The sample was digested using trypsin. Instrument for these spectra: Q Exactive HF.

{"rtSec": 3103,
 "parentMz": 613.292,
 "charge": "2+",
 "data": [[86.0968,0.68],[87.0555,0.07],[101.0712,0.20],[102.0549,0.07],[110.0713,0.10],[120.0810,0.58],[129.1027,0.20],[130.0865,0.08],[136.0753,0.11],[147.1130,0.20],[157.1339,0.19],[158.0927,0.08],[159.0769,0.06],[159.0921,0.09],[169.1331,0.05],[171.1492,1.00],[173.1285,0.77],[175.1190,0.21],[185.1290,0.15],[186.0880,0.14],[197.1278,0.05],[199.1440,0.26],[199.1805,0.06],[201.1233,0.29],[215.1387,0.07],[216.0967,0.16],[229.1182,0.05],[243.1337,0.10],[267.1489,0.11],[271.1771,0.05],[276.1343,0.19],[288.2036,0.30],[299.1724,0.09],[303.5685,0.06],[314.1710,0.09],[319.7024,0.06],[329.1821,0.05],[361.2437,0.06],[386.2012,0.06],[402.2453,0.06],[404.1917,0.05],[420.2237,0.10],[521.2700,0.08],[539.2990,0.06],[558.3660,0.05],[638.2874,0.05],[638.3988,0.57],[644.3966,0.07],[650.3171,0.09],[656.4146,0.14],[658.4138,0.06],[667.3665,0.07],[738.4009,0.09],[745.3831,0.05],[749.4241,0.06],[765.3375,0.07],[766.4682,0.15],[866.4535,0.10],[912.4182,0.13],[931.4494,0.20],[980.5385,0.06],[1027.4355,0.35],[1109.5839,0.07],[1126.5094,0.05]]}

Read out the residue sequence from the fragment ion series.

From precursor m/z 613.292 and charge 2+, the neutral mass comes to 1224.569 Da.

From a start of water plus a proton (19.018), the y ions read from the C-terminal end:
y1 147.1130: +128.0952 = K
y3 420.2237: +273.1107 = a gap, perhaps C(+71.04) + V, or S + W
y4 521.2700: +101.0463 = T
y5 650.3171: +129.0471 = E
y6 765.3375: +115.0204 = D
y7 912.4182: +147.0807 = F
y8 1027.4355: +115.0173 = D
y9 1126.5094: +99.0739 = V
How far from the last y ion to MH+? 99.07 = V

b ions, from the N-terminus, starting at a proton (1.007):
b2 199.1440: +198.1367 = possibly V + V
b3 314.1710: +115.0270 = D

These singly charged ions give only part of the sequence: VVDFDET[273.1107 Da]K.

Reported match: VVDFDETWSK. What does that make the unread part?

273.1107 Da is WS, whose residues add up to 273.111.
Its calculated mass is 1224.566 Da, and the precursor gives 1224.569.

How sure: high
Assigned peaks:
102.0549: imm E
120.0810: imm F
129.1027: y1-H2O
130.0865: y1-NH3
147.1130: y1
159.0921: imm W
171.1492: a2
199.1440: b2
314.1710: b3
420.2237: y3
521.2700: y4
650.3171: y5
765.3375: y6
912.4182: y7
1027.4355: y8
1126.5094: y9
Probably co-isolated: TVNALEVELQAQHNLR (3+, m/z 612.33): y1 175.1190, b2 201.1233, y2 288.2036, b4 386.2012, y3 402.2453, y5 667.3665, y6 738.4009, y7 866.4535